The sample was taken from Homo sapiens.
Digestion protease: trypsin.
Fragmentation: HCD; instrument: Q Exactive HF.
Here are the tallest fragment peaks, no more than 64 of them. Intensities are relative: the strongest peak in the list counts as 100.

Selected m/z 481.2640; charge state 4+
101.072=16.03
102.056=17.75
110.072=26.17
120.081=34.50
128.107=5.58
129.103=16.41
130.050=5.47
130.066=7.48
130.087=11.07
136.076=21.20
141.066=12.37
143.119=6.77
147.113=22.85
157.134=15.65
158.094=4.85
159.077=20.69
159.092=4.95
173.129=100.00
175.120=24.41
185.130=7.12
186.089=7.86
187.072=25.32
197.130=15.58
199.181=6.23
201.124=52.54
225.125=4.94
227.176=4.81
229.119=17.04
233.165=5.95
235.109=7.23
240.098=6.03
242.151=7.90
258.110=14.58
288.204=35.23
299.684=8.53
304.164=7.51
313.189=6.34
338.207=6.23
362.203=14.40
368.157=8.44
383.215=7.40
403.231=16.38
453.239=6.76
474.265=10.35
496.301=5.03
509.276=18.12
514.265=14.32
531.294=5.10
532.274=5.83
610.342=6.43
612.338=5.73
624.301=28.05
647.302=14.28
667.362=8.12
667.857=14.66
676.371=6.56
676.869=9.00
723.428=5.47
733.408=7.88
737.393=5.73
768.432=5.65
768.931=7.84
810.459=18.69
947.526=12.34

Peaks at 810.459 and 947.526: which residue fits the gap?
The difference is 137.067, which corresponds to histidine (H), residue mass 137.059.

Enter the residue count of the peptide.
Length: 17 residues.

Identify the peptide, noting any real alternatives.
SIGEAIQYLHSINIAHR
Conf.: confident

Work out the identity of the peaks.
immonium Q (101.07), immonium E (102.06), immonium H (110.07), immonium Y (136.08), y1-17 (158.09), a2 (173.13), y1 (175.12), b2 (201.12), GEA-18 internal (240.10), GEA internal (258.11), AIQ internal (313.19), y3 (383.22), y8(2+) (474.27), y4 (496.30), y5 (610.34), y10(2+) (612.34), y11-18(2+) (667.36), y11-17(2+) (667.86), y11(2+) (676.37), y11(2+) isotope (676.87), y6 (723.43), y13(2+) (768.43), y13(2+) isotope (768.93), y7 (810.46), y8 (947.53)

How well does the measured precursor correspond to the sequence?
Calculated m/z 481.2615 implies an error of +5.1 ppm.

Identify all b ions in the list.
b2.

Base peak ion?
Peak at m/z 173.129, assigned a2: the first 2 residues (SI), charge 1+, minus CO.

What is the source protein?
MAP kinase-activated protein kinase 2 (MAPKAPK2, P49137), residues 169 to 185.